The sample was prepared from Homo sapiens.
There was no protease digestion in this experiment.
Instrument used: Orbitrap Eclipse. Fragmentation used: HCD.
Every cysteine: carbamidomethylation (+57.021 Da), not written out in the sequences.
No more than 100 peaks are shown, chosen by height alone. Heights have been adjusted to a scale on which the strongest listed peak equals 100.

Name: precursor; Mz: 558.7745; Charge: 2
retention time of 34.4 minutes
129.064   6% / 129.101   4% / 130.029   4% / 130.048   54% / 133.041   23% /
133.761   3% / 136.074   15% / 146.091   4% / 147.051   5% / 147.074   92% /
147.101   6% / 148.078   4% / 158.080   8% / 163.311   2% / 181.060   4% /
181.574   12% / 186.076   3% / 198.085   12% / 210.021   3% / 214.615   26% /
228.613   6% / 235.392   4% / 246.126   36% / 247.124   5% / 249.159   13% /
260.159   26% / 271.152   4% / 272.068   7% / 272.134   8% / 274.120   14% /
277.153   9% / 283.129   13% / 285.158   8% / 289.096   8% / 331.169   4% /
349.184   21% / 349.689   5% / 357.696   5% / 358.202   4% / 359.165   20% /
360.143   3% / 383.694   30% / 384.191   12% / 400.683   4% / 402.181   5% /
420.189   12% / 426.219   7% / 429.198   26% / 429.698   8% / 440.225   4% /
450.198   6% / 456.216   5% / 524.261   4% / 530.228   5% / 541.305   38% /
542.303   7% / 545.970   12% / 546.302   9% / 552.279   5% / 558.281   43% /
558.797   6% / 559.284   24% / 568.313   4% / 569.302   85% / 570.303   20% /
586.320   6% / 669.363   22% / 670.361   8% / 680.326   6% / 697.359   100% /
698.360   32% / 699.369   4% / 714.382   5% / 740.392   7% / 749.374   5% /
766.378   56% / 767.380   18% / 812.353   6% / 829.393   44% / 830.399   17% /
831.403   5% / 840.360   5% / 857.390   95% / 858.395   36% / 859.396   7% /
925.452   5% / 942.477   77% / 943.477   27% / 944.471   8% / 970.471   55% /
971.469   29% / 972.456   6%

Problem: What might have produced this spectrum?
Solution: RDSPIQCIQ - 99%

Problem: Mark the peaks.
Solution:
129.064  y1-H2O
130.048  y1-NH3
133.041  C(cam) immonium
147.074  y1
148.078  y1 13C
228.613  b4 2+
246.126  internal-CI-CO
260.159  y2
272.134  b2
274.120  internal-CI
289.096  internal-QC
331.169  a3
349.184  b6 2+
349.689  b6 2+ 13C
359.165  b3
402.181  y3-H2O
420.189  y3
429.198  b7 2+
429.698  b7 2+ 13C
456.216  b4
541.305  a5
552.279  b5-NH3
569.302  b5
570.303  b5 13C
669.363  a6
670.361  a6 13C
680.326  b6-NH3
697.359  b6
698.360  b6 13C
699.369  b6 13C2
829.393  a7
830.399  a7 13C
831.403  a7 13C2
840.360  b7-NH3
857.390  b7
858.395  b7 13C
859.396  b7 13C2
942.477  a8
943.477  a8 13C
970.471  b8
971.469  b8 13C

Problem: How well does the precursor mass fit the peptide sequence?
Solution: From the calculated m/z, 558.7769, an error of -4.4 ppm follows.